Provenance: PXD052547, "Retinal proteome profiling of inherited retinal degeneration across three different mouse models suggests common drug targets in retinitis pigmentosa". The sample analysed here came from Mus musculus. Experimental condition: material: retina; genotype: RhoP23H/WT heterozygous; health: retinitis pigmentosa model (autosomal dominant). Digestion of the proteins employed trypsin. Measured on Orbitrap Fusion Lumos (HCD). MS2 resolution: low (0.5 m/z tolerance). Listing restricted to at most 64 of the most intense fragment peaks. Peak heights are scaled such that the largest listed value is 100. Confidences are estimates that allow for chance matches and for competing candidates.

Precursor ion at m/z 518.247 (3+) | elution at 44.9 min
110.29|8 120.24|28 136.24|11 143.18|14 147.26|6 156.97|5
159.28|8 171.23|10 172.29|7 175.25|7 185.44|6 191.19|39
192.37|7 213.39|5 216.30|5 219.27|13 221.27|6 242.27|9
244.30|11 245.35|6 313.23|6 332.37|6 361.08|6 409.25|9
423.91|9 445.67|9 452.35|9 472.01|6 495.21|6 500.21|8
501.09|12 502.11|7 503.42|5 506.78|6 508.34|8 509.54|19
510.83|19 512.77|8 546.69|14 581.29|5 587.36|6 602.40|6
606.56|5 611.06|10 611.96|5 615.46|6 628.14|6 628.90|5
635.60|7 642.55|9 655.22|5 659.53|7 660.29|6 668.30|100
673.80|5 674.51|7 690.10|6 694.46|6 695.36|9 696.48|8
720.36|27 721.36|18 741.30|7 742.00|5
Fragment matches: [(120.24, "Imm-F"), (136.24, "Imm-Y"), (175.25, "y1+"), (191.19, "a2+"), (219.27, "b2+"), (409.25, "y3+"), (445.67, "y11+++"), (508.34, "y4+"), (510.83, "y8++"), (546.69, "y9++"), (611.06, "y10++"), (668.30, "y11++"), (720.36, "y6+")]
Suggested sequence: AFNEAHYPDVYAR (confident)
PTMs: none | Theoretical neutral mass: 1551.7106 Da | Backbone bonds with an ion: 8 of 12 | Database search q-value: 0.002 | From protein: Visual system homeobox 2 (Vsx2, Q61412) | Location: 166-178 | Measured neutral mass: 1551.719 Da